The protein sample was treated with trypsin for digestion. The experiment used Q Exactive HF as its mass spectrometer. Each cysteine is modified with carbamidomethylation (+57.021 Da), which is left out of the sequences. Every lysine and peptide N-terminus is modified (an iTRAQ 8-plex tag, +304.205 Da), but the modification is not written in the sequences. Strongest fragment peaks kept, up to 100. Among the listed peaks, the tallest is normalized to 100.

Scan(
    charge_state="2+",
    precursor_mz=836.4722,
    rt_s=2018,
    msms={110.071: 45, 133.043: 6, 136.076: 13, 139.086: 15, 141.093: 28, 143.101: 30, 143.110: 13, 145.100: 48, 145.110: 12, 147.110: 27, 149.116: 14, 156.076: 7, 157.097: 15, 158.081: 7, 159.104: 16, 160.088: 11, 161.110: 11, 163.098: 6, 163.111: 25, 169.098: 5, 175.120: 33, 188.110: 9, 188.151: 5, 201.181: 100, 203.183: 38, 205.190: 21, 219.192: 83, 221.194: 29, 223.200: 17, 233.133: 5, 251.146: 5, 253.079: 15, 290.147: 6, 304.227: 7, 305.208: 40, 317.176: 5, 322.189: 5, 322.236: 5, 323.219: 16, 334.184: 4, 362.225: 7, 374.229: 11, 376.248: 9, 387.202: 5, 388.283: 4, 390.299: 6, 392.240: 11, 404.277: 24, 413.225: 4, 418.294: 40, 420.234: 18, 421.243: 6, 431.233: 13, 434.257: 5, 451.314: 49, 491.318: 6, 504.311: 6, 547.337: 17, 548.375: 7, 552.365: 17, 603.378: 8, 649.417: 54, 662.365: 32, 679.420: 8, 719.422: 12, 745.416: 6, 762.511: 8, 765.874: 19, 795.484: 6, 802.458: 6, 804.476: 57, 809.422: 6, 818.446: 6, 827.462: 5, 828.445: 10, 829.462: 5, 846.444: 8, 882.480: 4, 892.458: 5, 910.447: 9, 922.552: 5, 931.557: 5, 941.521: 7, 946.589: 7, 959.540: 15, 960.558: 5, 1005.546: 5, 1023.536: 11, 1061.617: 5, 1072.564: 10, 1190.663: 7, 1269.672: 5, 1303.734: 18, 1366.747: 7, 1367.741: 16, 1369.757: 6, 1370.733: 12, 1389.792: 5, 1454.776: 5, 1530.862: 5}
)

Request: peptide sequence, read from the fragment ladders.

The precursor ion at m/z 836.4722 carries charge 2+, so its neutral mass is 1670.930 Da.

y ladder as read from the C-terminus, with water plus a proton (19.018) as the base:
y1 451.314: +432.296 = K(+304.21)
y2 552.365: +101.051 = T
y3 649.417: +97.052 = P
y4 762.511: +113.094 = L/I
Gap from the last y ion to MH+: 909.43 = a gap, not read here

b ladder, starting at 1.007 for a proton, read from the N-terminus:
b1 418.294: +417.287 = L/I with the terminal +304.21
b2 547.337: +129.043 = E
b3 662.365: +115.028 = D
b5 910.447: +248.082 = possibly M(+15.99) + T
b6 1023.536: +113.089 = L/I
MH+ minus water minus the last b ion: 630.39 = a gap, not read here

That gives LED{248.082}LPTK; these steps do not settle the rest. I and L are not distinguished.

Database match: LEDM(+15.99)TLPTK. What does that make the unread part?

M(+15.99)T weighs 248.083, for the gap of 248.082.
Total: 1670.937 Da calculated, 1670.930 Da from the precursor.

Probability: 99%
Marked peaks:
m/z 390.299: a1
m/z 418.294: b1
m/z 451.314: y1
m/z 547.337: b2
m/z 552.365: y2
m/z 649.417: y3
m/z 662.365: b3
m/z 762.511: y4
m/z 804.476: prec-CH4SO 2+
m/z 827.462: prec-H2O 2+
m/z 846.444: b5-CH4SO
m/z 910.447: b5
m/z 946.589: y6-CH4SO
m/z 1023.536: b6
m/z 1061.617: y7-CH4SO